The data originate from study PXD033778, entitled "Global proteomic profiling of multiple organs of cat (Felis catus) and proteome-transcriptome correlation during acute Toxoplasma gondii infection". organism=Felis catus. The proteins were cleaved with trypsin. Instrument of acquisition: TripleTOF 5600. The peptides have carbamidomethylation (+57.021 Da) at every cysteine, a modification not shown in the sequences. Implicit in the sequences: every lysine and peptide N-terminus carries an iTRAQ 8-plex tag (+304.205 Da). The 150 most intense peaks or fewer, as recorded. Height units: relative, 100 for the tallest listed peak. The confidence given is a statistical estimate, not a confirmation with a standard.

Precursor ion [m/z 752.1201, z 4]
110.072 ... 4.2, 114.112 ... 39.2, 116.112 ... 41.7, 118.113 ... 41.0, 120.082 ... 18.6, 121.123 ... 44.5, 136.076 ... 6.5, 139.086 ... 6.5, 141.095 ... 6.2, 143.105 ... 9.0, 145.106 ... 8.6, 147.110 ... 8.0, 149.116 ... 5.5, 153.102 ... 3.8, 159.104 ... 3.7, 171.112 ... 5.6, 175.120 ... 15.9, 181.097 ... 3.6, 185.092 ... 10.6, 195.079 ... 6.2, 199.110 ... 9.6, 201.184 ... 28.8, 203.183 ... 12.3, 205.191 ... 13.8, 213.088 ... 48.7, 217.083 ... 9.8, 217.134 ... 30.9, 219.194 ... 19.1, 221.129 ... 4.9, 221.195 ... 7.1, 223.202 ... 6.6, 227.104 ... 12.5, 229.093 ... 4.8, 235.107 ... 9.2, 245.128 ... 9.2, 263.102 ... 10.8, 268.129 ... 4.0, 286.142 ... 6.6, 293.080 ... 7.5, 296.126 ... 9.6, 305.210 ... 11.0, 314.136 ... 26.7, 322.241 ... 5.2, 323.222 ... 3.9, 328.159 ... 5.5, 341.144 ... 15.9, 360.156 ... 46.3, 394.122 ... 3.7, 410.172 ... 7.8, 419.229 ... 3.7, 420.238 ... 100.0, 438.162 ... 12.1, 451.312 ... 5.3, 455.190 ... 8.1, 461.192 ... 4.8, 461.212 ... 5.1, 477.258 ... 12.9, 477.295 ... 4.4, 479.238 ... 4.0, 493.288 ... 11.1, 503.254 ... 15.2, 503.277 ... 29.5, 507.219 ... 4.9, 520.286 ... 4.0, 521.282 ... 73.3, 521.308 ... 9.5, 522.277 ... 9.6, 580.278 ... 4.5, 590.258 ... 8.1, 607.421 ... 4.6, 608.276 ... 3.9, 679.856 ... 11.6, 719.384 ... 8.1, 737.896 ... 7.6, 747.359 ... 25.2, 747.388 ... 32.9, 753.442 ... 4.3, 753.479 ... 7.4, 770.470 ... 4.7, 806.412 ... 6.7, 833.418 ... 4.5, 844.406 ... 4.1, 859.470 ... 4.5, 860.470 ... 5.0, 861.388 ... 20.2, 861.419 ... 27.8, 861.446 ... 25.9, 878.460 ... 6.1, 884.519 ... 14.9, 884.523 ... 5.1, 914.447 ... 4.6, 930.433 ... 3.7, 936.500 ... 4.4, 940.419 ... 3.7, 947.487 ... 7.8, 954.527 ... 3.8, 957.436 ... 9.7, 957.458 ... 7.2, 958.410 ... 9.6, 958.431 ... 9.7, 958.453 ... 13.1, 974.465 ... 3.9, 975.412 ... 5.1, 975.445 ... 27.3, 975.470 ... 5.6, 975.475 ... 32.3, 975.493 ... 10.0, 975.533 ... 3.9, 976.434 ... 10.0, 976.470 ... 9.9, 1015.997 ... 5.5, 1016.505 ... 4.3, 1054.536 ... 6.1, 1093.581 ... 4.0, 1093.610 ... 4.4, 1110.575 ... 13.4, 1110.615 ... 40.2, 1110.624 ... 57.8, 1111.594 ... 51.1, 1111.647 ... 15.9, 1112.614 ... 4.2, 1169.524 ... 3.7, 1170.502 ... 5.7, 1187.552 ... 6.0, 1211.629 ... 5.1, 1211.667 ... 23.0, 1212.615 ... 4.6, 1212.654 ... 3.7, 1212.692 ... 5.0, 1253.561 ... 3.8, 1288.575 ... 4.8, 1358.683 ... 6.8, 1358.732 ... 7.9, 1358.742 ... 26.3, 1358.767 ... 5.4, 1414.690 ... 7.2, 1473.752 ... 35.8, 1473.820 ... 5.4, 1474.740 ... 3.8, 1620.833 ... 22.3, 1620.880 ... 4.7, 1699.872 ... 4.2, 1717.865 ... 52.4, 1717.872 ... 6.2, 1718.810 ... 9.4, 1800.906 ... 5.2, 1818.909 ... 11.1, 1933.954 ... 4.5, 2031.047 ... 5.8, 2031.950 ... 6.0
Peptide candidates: {"DTPENNPDTPFDFTPENYKR": 0.99}
Modifications: only the fixed ones | Monoisotopic mass: 3004.4664 Da | Error: -5.0 ppm | Share of listed intensity explained: 45% | Backbone bonds with an ion: 17 of 19 | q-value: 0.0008 | From protein: NADH dehydrogenase [ubiquinone] flavoprotein 2, mitochondrial (NDUFV2, A0ABI7W9K3) | Species: Felis catus | Observed mass: 3004.451 Da
Labelled peaks: {"114.112": "reporter", "116.112": "reporter", "118.113": "reporter", "121.123": "reporter", "136.076": "imm Y", "175.120": "y1+", "296.126": "int PDT-H2O", "305.210": "whole tag", "314.136": "int PDT", "341.144": "int PEN", "360.156": "int PFD", "410.172": "int FDF", "420.238": "b1+", "455.190": "int PENN", "493.288": "a2+", "503.277": "b2-H2O+", "507.219": "int PFDF", "521.282": "b2+", "607.421": "y2+", "719.384": "a4+", "747.388": "b4+", "770.470": "y3+", "844.406": "b5-NH3+", "861.419": "b5+", "884.523": "y4+", "957.458": "b6-H2O+", "958.453": "b6-NH3+", "975.470": "b6+", "1015.997": "y14++", "1016.505": "y14++ 13C", "1093.581": "y6-NH3+", "1110.624": "y6+", "1169.524": "b8-H2O+", "1170.502": "b8-NH3+", "1187.552": "b8+", "1211.667": "y7+", "1288.575": "b9+", "1358.732": "y8+", "1473.752": "y9+", "1620.833": "y10+", "1699.872": "y11-H2O+", "1717.872": "y11+", "1800.906": "y12-H2O+", "1818.909": "y12+", "1933.954": "y13+", "2031.047": "y14+"}